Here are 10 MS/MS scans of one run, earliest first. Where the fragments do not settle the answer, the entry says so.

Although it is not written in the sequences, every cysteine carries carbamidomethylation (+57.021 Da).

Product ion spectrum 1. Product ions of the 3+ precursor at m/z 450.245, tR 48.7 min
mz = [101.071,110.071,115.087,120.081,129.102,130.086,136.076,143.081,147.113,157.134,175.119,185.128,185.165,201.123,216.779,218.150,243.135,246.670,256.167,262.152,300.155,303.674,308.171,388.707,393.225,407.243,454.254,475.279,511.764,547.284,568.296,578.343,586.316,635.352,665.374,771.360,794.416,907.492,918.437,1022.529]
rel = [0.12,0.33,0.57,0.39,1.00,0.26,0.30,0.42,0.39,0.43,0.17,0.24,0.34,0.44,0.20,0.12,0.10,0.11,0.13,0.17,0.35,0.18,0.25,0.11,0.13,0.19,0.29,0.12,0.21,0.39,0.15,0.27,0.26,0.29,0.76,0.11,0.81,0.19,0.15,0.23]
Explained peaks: 175.119 y1+ +R, 393.225 y3+ +FA, 578.343 y5+ +GK, 665.374 y6+ +S, 794.416 y7+ +Q[+0.9840], 907.492 y8+ +I, 454.254 y8++, 1022.529 y9+ +D, 511.764 y9++, 547.284 y10++ +A, 143.081 b2+ +AA, 256.167 b3+ +L, 388.707 y7-H2O++, 115.087 a2+, 157.134 AL-CO internal, 185.128 AL internal, 243.135 IQ[+0.9840] internal, 300.155 LAD internal, 120.081 Imm-F
Suggested sequence: AALADIQ[+0.9840]SGKFAR (confident)
Source protein: Ketol-acid reductoisomerase (NADP(+)) (ilvC, Q8DW43)
Taxon: Streptococcus mutans

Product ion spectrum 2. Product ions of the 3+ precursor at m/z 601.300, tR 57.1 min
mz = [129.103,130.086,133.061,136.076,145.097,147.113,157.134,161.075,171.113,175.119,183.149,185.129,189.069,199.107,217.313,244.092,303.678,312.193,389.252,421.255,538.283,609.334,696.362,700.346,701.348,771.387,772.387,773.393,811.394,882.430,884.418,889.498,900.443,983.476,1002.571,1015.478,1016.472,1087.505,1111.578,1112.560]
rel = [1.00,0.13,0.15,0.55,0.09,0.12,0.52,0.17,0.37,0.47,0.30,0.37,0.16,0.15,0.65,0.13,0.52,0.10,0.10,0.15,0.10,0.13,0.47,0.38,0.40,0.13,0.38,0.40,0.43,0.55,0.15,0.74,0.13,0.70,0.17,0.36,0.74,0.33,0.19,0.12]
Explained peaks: 175.119 y1+ +R, 389.252 y3+ +LT, 609.334 y5+ +GY, 696.362 y6+ +S, 811.394 y7+ +D, 882.430 y8+ +A, 983.476 y9+ +T, 1111.578 y10+ +K, 189.069 b2+ +GM, 1087.505 b11-H2O+, 161.075 a2+, 136.076 Imm-Y
Suggested sequence: GMTDTALKTADSGYLTR isolated at M+1 (confident)
Source protein: DNA-directed RNA polymerase subunit beta' (rpoC, Q8DS47)
Taxon: Streptococcus mutans

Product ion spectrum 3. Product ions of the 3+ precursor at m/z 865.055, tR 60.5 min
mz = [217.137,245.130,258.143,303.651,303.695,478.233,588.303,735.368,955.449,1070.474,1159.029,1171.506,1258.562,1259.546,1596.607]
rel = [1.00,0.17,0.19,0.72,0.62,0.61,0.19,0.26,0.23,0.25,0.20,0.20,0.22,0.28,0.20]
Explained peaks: 478.233 y4+, 735.368 y6+ +KE, 955.449 y8+ +GY, 1070.474 y9+ +D, 1258.562 y11+ +ST, 245.130 b2+ +LM, 258.143 y2-H2O+, 217.137 a2+
Suggested sequence: LMGQDYHSGMTLSTDGYKEAMEK isolated at M+1 (fairly confident)
Source protein: Penicillin-binding protein PBP2B (pbp2b, A0AAX1JZC5)
Taxon: Streptococcus mutans

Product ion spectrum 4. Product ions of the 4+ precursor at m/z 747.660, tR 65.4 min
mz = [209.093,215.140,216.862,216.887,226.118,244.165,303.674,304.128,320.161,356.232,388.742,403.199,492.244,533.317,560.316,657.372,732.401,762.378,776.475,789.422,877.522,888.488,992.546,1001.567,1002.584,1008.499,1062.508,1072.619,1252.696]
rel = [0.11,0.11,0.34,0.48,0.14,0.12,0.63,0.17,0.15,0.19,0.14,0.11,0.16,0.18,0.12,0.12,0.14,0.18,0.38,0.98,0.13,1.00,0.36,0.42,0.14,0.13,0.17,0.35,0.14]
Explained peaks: 244.165 y2+ +PK, 776.475 y7+, 388.742 y7++, 877.522 y8+ +T, 992.546 y9+ +D, 1252.696 y11+ +FI, 356.232 b3+ +NKI, 657.372 b6+ +MGI, 226.118 b2-NH3+, 533.317 PGIHK internal
Suggested sequence: NKIMGIYTTDKEQIVFIDTPGIHKPK isolated at M+1 (fairly confident)
Source protein: GTPase Era (era, P37214)
Taxon: Streptococcus mutans

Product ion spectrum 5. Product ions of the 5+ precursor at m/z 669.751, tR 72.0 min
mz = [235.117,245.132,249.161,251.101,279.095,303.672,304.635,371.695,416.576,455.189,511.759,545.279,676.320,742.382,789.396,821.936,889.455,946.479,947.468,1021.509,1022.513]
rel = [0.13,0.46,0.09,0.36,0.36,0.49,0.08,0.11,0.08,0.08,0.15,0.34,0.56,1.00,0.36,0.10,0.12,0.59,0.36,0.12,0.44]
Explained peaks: 545.279 y5+, 676.320 y6+ +M, 789.396 y7+ +I, 821.936 y14++, 245.132 b2+ +ML
Suggested sequence: MLVQAGVPHEVLN[+0.9840]AKNHFKEAQIIMNAGQR (doubtful); alternatively MLVQAGVPHEVLNAKN[+0.9840]HFKEAQIIMNAGQR (doubtful); alternatively MLVQ[+0.9840]AGVPHEVLNAKNHFKEAQIIMNAGQR (doubtful)

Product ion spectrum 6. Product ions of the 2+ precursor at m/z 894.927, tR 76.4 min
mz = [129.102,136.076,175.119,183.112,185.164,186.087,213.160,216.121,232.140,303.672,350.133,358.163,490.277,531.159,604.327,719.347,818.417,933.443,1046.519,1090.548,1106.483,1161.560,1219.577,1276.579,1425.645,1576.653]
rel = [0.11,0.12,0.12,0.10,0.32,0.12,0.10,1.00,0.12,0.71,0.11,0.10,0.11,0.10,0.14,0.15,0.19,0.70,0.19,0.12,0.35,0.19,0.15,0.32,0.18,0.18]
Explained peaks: 175.119 y1+ +R, 490.277 y4+ +MAL, 604.327 y5+ +N, 719.347 y6+ +N[+0.9840], 818.417 y7+ +V, 933.443 y8+ +D, 1046.519 y9+ +I, 1161.560 y10+ +D, 1276.579 y11+ +D, 213.160 b2+ +LV, 185.164 a2+, 186.087 AN internal
Suggested sequence: LVDANDDIDVN[+0.9840]NMALR (fairly confident); alternatively LVDANDDIDVNN[+0.9840]MALR (doubtful)
Source protein: P-type Ca(2+) transporter (IGS65_004415, A0AAX1K4V7)
Taxon: Streptococcus mutans

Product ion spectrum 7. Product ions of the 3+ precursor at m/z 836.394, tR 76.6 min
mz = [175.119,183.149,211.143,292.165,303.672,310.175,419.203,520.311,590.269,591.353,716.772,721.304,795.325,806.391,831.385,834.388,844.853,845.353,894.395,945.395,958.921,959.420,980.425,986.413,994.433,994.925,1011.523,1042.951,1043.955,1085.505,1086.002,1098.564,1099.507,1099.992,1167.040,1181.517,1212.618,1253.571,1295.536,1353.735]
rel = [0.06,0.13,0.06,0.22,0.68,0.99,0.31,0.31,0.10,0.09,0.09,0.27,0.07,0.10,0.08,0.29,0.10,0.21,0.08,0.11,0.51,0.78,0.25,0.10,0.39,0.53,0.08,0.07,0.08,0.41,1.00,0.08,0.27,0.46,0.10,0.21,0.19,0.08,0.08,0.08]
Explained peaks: none
Suggested sequence: unidentified

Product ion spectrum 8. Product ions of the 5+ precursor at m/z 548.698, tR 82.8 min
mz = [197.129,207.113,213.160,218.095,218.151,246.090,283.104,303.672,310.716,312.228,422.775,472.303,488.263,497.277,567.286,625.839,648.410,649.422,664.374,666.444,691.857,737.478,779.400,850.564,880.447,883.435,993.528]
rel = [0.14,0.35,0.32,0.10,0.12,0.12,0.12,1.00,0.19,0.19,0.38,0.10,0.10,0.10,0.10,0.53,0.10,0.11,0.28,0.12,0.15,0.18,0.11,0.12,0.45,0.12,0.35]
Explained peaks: 664.374 y5+, 779.400 y6+ +D, 880.447 y7+ +T, 993.528 y8+ +I, 497.277 y8++, 625.839 y11++ +SGI, 648.410 b6+, 422.775 b8++ +PV, 472.303 b9++ +V, 488.263 y8-H2O++, 197.129 PV internal, 213.160 VL internal
Suggested sequence: HKIGVLPVVDGNQMSGIITDKDVFR isolated at M+1 (leaning); alternatively HKIGVLPVVDGN[+0.9840]QMSGIITDKDVFR (doubtful)
Source protein: CBS domain-containing protein (IGS65_000445, A0AAX1K3D0)
Taxon: Streptococcus mutans

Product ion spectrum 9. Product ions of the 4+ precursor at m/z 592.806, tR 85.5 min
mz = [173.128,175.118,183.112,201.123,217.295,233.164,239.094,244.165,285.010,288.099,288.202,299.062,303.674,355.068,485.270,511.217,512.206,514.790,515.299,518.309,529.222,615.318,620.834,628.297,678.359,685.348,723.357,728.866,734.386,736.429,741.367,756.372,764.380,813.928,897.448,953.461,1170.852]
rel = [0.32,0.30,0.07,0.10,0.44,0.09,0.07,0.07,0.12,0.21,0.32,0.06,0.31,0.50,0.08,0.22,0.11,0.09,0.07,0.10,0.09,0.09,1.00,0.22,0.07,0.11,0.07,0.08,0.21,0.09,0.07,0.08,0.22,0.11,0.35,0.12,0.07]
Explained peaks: 175.118 y1+ +R, 288.202 y2+ +I, 514.790 y9++, 620.834 y11++ +PD, 678.359 y12++ +D, 728.866 y13++ +T, 764.380 y14++ +A, 813.928 y15++ +V, 529.222 b5+, 628.297 b6+ +V, 741.367 b7+ +L, 511.217 b5-H2O+, 512.206 b5-NH3+, 723.357 b7-H2O+
Suggested sequence: QVDADVLVATDPDADRLGVEIR isolated at M+1 (fairly confident)
Source protein: Phosphoglucomutase (IGS65_002860, A0AAX1K4R5)
Taxon: Streptococcus mutans

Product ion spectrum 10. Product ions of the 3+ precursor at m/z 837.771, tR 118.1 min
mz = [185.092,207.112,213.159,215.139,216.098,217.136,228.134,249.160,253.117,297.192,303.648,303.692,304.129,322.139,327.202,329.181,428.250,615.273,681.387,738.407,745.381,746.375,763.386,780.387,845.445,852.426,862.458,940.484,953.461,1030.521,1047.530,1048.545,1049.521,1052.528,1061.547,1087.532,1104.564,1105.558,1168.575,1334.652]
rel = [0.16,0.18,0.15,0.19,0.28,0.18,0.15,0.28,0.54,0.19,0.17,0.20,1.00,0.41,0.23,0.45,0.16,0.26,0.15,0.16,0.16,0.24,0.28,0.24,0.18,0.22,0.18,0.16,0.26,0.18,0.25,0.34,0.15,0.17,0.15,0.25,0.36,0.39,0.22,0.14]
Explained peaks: 253.117 y2+ +SF, 780.387 y7+, 1104.564 y11+, 1334.652 y13+ +TQ[+0.9840], 322.139 b3+ +GTY, 862.458 b8+, 1030.521 y10-NH3+, 1087.532 y11-NH3+, 304.129 b3-H2O+, 745.381 b7-H2O+, 746.375 b7-NH3+, 845.445 b8-NH3+, 213.159 LV internal, 215.139 IT internal, 216.098 TN internal, 228.134 NL internal, 327.202 NLV internal, 329.181 ITN internal, 428.250 TNLV internal, 1105.558 y11+ 13C
Suggested sequence: GTYITNLVLTTTQ[+0.9840]GPGIKVDANSF (leaning); alternatively GTYITNLVLTTTQGPGIKVDANSF isolated at M+1 (doubtful)
Source protein: Large ribosomal subunit protein uL1 (rplA, Q8DSY0)
Taxon: Streptococcus mutans

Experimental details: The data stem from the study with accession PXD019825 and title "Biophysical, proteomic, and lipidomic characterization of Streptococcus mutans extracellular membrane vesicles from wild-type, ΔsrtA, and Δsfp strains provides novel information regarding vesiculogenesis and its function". Sample organism: Streptococcus mutans serotype C. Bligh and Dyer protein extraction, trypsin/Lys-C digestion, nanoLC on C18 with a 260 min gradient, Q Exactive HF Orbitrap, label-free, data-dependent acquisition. The digesting enzyme was trypsin. The experiment used Q Exactive HF as its mass spectrometer.